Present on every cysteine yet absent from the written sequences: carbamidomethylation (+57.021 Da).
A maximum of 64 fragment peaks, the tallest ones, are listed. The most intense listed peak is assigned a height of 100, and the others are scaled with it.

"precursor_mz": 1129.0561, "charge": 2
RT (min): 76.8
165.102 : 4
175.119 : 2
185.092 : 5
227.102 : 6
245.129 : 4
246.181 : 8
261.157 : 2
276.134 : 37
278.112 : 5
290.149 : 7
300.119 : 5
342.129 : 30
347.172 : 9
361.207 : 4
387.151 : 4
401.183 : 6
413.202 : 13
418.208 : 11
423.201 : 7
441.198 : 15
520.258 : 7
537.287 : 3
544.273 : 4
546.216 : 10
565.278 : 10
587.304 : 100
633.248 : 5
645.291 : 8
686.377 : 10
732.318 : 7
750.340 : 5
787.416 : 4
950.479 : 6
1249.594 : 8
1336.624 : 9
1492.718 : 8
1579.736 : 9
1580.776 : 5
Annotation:
y2+ +VK: 246.181
y3+ +D: 361.207
y5+ +PE: 587.304
y6+ +V: 686.377
y7+ +T: 787.416
y8+ +Y: 950.479
y11+ +PSD: 1249.594
y12+ +S: 1336.624
y14+ +GV: 1492.718
y15+ +S: 1579.736
b3+ +AAF: 290.149
b4+ +Q: 418.208
b5+ +F: 565.278
b4-NH3+: 401.183
internal SP: 185.092
internal PE: 227.102
internal FI: 261.157
internal FQ: 276.134
internal PSD: 300.119
internal PED: 342.129
internal AFQ: 347.172
internal SPSD: 387.151
internal FQF: 423.201
internal VPED: 441.198
Top hit: AAFQFISGVSPSDYTVPEDVK
Confidence in the match: 99%
Other contenders: nothing close
PTMs: none
Elemental formula: C103H153N23O34
Calculated mass: 2256.0950 Da
Cleavages seen: 13 of 20
Order taken from the database: A1-F3, G8-V9, P11-D13, P17-E18, V20-K21

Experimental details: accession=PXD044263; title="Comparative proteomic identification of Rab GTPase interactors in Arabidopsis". Organism: Arabidopsis thaliana. Recorded for this sample: strain: Col-0; material: roots; treatment: naphthyl acetic acid; dose: 5 µM; time: 3 days after treatment (17 days growth); medium: 0.3x Murashige and Skoog, 1% sucrose, liquid; extract: anti-GFP co-immunoprecipitation of crosslinked microsomes. Protein cleavage by trypsin. Acquisition instrument: Q Exactive.